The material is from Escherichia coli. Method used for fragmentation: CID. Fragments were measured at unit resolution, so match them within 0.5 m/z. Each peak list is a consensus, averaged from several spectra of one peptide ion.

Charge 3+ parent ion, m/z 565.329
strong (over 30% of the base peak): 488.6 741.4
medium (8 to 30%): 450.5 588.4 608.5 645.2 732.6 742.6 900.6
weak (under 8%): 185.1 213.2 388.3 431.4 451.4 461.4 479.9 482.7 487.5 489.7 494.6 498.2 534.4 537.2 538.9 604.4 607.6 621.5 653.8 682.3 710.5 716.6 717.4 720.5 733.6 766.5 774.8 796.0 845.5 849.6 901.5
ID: IVPPTLVEEQTVLQK
Confidence: 99%
Close rivals: n/a
Matched intensity: 50% | Bonds covered: 9 of 14 | Protein: Moderate conductance mechanosensitive channel YbiO (ybiO, P75783) | Order not fixed by the main ion series: I1-V2, P3-L6, Q14-K15
Marked peaks:
| m/z | ion |
|---|---|
| 213.2 | b2 |
| 388.3 | y3 |
| 487.5 | y4 |
| 588.4 | y5 |
| 621.5 | b6 |
| 645.2 | b12-H2O++ |
| 710.5 | b13++ |
| 716.6 | y6 |
| 720.5 | b7 |
| 732.6 | y13-H2O++ |
| 741.4 | y13++ |
| 845.5 | y7 |
| 849.6 | b8 |